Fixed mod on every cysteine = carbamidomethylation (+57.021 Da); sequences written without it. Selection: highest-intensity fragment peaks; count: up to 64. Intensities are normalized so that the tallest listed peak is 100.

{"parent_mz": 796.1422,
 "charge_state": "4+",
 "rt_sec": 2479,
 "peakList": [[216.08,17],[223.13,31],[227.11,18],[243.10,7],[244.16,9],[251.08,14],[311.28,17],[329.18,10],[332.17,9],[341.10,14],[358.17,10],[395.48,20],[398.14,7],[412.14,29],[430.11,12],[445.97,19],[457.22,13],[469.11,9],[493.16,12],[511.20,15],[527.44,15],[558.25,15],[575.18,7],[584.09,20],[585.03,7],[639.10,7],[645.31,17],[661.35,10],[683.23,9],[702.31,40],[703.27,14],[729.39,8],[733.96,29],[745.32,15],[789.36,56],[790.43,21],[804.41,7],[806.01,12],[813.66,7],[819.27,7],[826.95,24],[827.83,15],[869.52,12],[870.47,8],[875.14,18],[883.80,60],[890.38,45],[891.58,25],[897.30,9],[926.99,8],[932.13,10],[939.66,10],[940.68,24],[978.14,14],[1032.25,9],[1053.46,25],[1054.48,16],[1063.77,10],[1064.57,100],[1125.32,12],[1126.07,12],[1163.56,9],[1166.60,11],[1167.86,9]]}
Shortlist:
1) YSPENQDVSVSLDHPAYIIYTSGSTGRPK 0.99
Theoretical neutral mass: 3180.5364 Da
Mass error: +1.0 ppm
Intensity explained: 39%
From protein: Dimodular nonribosomal peptide synthase (dhbF, P45745)
Position in protein: 592-620
Organism: Bacillus subtilis
Measured neutral mass: 3180.540 Da
Stretches of unproven order: Y1-S2, P3-V8, S9-V10, S11-L12, D13-H14, P15-I18, G26-R27, P28-K29
Assigned peaks: 223.13 = a2; 227.11 = y2-NH3; 244.16 = y2; 251.08 = b2; 457.22 = y4; 527.44 = y10^2+; 558.25 = y5; 645.31 = y6; 702.31 = y7; 703.27 = y7 13C; 789.36 = y8; 790.43 = y8 13C; 806.01 = y15^2+; 890.38 = y9; 891.58 = y9 13C; 932.13 = y17^2+; 1032.25 = y19^2+; 1053.46 = y10; 1054.48 = y10 13C; 1125.32 = y21^2+; 1166.60 = y11

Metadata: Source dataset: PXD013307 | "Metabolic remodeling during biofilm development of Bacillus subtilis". The sample analysed here came from Bacillus subtilis subsp. subtilis NCIB 3610 = ATCC 6051 = DSM 10. Cell pellets lysed in 6 M guanidine HCl with heating, methanol precipitation, reduction/alkylation (TCEP/CAA) in urea, overnight trypsin digestion, Strata-X desalting; peptides analysed by nanoLC-MS/MS on Orbitrap instruments. Recorded for this sample: strain: NCIB 3610; material: pellicle biofilm cells; time: 32 h. Proteolysis: trypsin. Fragmentation was carried out by HCD. Fragment tolerance: 0.5 m/z.